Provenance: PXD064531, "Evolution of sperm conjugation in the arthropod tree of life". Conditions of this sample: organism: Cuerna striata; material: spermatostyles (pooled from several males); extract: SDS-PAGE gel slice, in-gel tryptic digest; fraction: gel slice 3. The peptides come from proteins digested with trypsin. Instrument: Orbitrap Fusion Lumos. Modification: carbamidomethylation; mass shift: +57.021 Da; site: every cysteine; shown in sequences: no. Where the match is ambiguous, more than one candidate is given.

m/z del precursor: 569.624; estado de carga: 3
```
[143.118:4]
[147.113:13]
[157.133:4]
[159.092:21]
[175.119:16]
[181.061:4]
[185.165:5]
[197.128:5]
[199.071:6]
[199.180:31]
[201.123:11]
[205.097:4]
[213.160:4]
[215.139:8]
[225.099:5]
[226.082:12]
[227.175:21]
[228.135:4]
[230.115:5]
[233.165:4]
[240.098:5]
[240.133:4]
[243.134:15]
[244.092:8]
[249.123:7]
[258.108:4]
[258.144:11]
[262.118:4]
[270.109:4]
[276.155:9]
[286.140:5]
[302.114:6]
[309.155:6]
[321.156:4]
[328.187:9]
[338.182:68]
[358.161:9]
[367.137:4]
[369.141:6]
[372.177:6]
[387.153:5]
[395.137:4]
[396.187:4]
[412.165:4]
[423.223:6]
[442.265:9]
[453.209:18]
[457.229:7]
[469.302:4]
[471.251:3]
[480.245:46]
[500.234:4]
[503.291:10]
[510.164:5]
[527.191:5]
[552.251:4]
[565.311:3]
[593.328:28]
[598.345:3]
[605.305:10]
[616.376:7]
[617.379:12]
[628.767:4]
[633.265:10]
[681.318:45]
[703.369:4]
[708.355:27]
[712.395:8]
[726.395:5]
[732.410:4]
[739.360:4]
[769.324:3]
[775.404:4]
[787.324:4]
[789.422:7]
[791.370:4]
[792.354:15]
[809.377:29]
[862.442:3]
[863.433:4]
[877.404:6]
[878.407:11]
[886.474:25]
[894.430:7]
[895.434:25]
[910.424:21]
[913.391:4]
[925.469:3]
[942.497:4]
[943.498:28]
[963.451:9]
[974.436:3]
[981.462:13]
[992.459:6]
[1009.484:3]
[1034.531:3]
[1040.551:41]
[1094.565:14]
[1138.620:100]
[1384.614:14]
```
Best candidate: LLIEEQATQLDDYR
Match confidence: very high, 99%
Modified residues: none
Explained intensity: 30%
Cleavages seen: 10 of 13
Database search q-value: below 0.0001
Neutral mass: 1705.850 Da
Residues whose order the peaks leave open: I3-E4, L10-D11
Peak assignments: {"y1": 175.119, "y2": 338.182, "y3": 453.209, "y5": 681.318, "y6": 809.377, "y7": 910.424, "y8": 981.462, "b2": 227.175, "b4": 469.302, "b5": 598.345, "b6": 726.395, "y2-NH3": 321.156, "y6-H2O": 791.370, "y6-NH3": 792.354, "y6-H2O 2+": 396.187, "y8-H2O": 963.451, "a2": 199.180, "int EEQ-H2O": 369.141, "int IEE": 372.177, "int EEQ": 387.153, "int IEEQ": 500.234}